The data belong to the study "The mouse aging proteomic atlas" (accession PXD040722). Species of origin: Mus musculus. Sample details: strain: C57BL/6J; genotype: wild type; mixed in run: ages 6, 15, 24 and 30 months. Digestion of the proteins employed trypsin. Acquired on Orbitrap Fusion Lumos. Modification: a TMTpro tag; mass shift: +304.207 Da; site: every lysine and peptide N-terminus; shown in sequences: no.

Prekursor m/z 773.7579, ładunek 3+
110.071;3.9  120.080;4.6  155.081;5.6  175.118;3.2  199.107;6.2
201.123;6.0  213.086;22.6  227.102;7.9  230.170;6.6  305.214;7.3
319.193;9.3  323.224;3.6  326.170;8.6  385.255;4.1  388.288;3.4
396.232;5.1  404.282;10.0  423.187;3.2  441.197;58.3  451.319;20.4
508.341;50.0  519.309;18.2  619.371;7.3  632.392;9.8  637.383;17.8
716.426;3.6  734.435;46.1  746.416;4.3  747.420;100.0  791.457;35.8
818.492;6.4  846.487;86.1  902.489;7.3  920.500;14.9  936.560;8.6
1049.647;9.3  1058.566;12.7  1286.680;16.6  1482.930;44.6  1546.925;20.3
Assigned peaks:
451.319,y1
508.341,y2
637.383,y3
319.193,y3 2+
734.435,y4
791.457,y5
396.232,y5 2+
920.500,y6
404.282,b1
519.309,b2
632.392,b3
747.420,b4
846.487,b5
1058.566,b7
1286.680,b9
619.371,y3-H2O
716.426,y4-H2O
902.489,y6-H2O
818.492,a5
155.081,int(GP)
199.107,int(PE-CO)
213.086,int(PD)
227.102,int(PE)
326.170,int(PDL)
441.197,int(PDLD)
305.214,cleaved tag
Peptide call: VDIDVPDLDIEGPEGK
Estimated probability: 0.99
Lower-ranked matches: nothing close
Modifications: only the fixed ones
Molecular formula: C90[13C]14H169N19[15N]4O35
Precursor error: +0.7 ppm
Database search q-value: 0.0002
Measured neutral mass: 2318.252 Da
Order not shown by the fragments: P6-D7, L8-D9